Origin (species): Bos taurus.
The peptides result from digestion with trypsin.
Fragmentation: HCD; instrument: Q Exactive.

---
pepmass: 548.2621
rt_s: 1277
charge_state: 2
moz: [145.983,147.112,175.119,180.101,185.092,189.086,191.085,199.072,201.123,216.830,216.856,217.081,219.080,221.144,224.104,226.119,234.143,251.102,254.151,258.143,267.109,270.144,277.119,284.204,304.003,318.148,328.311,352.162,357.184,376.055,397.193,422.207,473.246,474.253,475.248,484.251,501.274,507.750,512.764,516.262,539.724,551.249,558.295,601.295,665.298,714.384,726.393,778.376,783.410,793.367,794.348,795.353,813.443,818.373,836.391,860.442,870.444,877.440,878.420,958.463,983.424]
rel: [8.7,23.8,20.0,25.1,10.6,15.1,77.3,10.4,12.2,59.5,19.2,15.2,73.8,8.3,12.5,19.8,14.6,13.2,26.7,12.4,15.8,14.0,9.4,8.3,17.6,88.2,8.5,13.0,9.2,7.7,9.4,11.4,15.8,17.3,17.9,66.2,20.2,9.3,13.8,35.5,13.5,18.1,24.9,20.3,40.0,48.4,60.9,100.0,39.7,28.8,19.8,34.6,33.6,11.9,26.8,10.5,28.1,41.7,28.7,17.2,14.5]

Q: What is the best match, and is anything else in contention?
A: {"M[+15.9949]AVLNEQM[+15.9949]K": 0.99}

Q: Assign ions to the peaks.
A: {"y1+": 147.112, "y3+": 422.207, "y4+": 551.249, "y5+": 665.298, "y6+": 778.376, "y7+": 877.440, "b2+": 219.080, "b3+": 318.148, "y2-NH3+": 277.119, "y5-CH4SO+": 601.295, "y7-CH4SO+": 813.443, "b3-CH4SO+": 254.151, "a2+": 191.085, "prec-CH4SO++": 516.262}